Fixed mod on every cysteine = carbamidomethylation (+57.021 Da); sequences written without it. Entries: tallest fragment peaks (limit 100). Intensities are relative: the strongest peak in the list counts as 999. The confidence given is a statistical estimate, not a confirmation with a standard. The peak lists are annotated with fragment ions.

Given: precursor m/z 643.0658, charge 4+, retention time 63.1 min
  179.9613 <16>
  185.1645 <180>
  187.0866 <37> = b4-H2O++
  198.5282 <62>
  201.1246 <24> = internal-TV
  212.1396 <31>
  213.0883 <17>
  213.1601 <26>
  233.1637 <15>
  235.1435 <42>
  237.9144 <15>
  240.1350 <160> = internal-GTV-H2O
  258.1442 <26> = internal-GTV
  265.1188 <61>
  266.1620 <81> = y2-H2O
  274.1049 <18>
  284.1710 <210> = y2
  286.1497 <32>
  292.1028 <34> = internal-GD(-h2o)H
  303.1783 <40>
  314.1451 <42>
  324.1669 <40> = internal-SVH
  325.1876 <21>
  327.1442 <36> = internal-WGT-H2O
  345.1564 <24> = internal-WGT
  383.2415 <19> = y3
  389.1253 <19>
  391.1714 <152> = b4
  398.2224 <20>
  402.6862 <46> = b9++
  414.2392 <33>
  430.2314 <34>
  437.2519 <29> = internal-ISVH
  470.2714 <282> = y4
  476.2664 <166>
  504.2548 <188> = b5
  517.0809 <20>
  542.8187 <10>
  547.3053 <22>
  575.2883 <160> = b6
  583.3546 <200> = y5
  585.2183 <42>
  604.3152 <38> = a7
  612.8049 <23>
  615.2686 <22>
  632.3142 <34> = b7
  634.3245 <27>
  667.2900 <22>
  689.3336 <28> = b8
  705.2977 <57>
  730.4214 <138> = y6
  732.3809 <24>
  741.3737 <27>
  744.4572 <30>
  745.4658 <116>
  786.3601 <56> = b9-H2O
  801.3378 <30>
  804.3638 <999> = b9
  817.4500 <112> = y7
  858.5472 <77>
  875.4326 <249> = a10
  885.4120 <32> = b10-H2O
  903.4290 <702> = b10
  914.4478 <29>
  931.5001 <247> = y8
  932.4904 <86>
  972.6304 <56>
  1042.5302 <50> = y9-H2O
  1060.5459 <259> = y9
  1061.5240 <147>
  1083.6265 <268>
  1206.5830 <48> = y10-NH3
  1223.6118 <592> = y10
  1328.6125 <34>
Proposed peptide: VGD(-h2o)HIAGGDVWGTVYENSFISVHK
How sure: 0.85
Alternative assignments: other, probability 0.15
PTMs: dehydration on D3; Chemical formula: C117H169N31O35; Theoretical neutral mass: 2568.2397 Da; Protein match: V-type proton ATPase catalytic subunit A (SMACR_07533, A0A8S8ZUJ3); Residues: 361-384; Order not fixed by the main ion series: V1-H4, W11-V14, H23-K24

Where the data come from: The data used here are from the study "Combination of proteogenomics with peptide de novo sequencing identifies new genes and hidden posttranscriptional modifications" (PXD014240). Derived from Sordaria macrospora. Mycelium ground in liquid nitrogen, buffer extraction, ethanol precipitation, trypsin or GluC digestion; fractionated peptides on Ultimate 3000 nanoLC with Q Exactive HF, or unfractionated on Orbitrap Fusion Lumos for label-free quantification and PRM; PEAKS searches. Recorded for this sample: strain: R19027 (wild type); genotype: wild type; genome: PRJNA391581; material: mycelium; time: 7 days; medium: BMM liquid medium; method: trypsin digestion, pH 8. Cleavage enzyme: trypsin.